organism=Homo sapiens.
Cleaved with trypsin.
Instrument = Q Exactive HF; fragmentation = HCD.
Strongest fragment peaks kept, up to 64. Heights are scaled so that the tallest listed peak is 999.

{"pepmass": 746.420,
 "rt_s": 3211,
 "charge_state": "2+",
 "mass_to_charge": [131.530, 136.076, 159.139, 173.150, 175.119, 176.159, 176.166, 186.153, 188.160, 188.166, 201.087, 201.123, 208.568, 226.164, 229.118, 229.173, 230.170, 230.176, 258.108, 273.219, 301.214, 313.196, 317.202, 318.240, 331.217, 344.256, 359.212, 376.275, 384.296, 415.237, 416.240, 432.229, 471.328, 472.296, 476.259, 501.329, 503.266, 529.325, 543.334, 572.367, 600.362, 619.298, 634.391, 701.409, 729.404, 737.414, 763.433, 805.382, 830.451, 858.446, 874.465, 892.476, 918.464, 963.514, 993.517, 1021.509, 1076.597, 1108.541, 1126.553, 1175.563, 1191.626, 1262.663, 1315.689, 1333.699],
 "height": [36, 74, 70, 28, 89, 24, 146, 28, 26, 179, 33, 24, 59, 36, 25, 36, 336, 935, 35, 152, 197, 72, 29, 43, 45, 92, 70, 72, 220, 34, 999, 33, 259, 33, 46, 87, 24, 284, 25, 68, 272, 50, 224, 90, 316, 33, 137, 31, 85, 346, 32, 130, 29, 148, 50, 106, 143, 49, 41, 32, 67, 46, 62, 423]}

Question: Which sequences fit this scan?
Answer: [TMT6plex]-ADLAEC[Carbamidomethyl]NIK[TMT6plex]
Assignment confidence: secure
Other contenders: none found

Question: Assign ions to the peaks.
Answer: 230.17 whole tag; 729.40 b5; 529.33 b3; 600.36 b4; 963.51 y6; 1076.60 y7; 763.43 y4; 892.48 y5; 501.33 a3; 376.28 y1; 1191.63 y8; 737.41 prec-H2O(2+); 874.47 y5-H2O

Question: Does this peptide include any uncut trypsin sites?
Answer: None present.

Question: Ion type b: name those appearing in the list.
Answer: b3, b4 and b5.